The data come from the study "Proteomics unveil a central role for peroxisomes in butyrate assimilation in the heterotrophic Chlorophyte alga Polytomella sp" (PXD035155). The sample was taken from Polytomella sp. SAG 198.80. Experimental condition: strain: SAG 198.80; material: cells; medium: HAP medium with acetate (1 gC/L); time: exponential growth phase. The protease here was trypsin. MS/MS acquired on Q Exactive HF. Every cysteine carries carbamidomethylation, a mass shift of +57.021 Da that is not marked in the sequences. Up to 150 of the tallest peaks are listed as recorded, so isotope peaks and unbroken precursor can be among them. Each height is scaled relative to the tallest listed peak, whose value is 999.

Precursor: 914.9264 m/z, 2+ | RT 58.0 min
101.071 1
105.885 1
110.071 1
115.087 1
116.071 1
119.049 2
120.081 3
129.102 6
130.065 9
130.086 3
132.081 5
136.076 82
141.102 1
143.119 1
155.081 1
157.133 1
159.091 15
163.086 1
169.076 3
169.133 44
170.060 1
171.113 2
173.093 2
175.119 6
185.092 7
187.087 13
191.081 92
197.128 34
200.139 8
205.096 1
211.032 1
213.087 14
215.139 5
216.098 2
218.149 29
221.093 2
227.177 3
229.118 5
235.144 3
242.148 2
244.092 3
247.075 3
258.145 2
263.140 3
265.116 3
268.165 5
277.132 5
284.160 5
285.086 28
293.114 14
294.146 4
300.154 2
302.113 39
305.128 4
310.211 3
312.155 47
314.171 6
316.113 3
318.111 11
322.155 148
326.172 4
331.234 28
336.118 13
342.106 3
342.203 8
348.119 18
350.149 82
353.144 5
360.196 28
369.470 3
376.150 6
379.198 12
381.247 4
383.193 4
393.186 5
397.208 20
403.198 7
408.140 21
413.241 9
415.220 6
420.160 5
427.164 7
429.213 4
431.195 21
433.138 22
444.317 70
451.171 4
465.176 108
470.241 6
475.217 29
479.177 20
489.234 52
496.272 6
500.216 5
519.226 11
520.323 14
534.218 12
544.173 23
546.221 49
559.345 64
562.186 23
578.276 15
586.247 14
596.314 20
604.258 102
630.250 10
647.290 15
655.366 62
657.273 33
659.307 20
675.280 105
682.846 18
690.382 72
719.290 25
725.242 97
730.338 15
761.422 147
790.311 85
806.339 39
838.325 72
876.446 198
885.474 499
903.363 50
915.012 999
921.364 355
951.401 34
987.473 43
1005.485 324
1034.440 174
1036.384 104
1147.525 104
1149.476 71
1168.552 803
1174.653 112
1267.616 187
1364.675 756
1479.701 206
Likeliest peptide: YWDPVYEDAMDLIAK - secure
Elemental formula: C85H121N17O26S; Precursor error: -0.4 ppm; Bonds covered: 12 of 14; Protein: Citrate synthase (PPAR00522_LOCUS15355, A0A6U0X887); Residues: 196-210; Order not fixed by the main ion series: Y1-W2, A14-K15
Annotation: 218.15 y2, 331.23 y3, 444.32 y4, 559.35 y5, 690.38 y6, 761.42 y7, 876.45 y8, 1005.49 y9, 1168.55 y10, 1267.62 y11, 1364.68 y12, 682.85 y12^2+, 1479.70 y13, 350.15 b2, 465.18 b3, 129.10 y1-18, 130.09 y1-17, 200.14 y2-18, 987.47 y9-18, 322.16 a2, 169.13 internal PV-28, 185.09 internal DP-28, 197.13 internal PV, 213.09 internal DP, 227.18 internal LI, 229.12 internal DL, 235.14 internal VY-28, 247.08 internal MD, 263.14 internal VY, 265.12 internal YE-28, 293.11 internal YE, 302.11 internal WD, 312.16 internal DPV, 316.11 internal EDA, 318.11 internal DAM, 342.20 internal DLI, 408.14 internal YED, 413.24 internal DLIA, 431.20 internal AMDL, 433.14 internal DAMD, 475.22 internal DPVY, 479.18 internal YEDA, 489.23 internal PVYE, 604.26 internal PVYED, 136.08 imm Y, 159.09 imm W